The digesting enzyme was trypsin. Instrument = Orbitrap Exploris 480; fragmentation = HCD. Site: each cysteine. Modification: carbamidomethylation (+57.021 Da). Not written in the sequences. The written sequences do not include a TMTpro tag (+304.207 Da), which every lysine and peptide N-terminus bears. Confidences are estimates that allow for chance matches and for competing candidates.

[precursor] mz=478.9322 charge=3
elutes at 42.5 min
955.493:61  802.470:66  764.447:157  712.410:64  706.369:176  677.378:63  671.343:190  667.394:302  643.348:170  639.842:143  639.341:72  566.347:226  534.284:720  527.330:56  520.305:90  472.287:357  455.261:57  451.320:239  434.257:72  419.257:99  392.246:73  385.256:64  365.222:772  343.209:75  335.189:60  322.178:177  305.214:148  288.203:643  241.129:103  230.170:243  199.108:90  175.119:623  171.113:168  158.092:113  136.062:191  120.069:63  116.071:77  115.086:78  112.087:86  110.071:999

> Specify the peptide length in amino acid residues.
Length: 7 residues.

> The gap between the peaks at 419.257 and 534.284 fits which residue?
A difference of 115.027 is observed; it matches aspartate (D), residue mass 115.027.

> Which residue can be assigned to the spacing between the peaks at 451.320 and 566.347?
They sit 115.027 apart, and that matches aspartate (D) (residue mass 115.027).

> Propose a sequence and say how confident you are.
NDHPTDK
Conf.: 99%
Next best: -

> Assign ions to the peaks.
110.07 = imm H, 305.21 = cleaved tag, 419.26 = b1+, 451.32 = y1+, 534.28 = b2+, 566.35 = y2+, 643.35 = a3+, 667.39 = y3+, 671.34 = b3+, 764.45 = y4+

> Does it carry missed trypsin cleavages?
It has none.

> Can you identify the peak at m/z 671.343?
m/z 671.343: b3+, the first 3 residues (NDH), charge 1+.